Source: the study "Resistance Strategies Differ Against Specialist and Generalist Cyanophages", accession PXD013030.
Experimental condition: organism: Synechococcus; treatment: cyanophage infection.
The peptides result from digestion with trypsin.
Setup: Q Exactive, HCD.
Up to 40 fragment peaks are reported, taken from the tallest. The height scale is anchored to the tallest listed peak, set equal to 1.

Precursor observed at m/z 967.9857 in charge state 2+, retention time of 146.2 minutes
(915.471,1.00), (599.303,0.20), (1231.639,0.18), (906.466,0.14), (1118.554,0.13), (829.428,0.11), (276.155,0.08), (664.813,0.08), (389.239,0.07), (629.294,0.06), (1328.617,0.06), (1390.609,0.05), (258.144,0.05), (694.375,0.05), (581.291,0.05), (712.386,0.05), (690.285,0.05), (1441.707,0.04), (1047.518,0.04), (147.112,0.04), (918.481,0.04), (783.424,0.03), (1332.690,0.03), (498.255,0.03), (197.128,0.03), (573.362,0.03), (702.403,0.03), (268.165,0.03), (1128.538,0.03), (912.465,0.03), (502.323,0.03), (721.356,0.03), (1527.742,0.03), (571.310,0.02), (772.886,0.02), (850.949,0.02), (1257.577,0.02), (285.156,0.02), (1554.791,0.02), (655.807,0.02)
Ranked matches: {"ATLM[+57.0215]ETIAETDEALIEK": "45%", "[+57.0215]-ATLMETIAETDEALIEK": "15%", "ATLME[+57.0215]TIAETDEALIEK": "10%"}
The fragments leave the site open.
Observed mass: 1933.957 Da
Annotated peaks for the first candidate: y1 at 147.112, y2-H2O at 258.144, b3-H2O at 268.165, y2 at 276.155, y3 at 389.239, y4 at 502.323, y5 at 573.362, y6 at 702.403, y8 at 918.481, y9 at 1047.518, y11 at 1231.639, y12 at 1332.690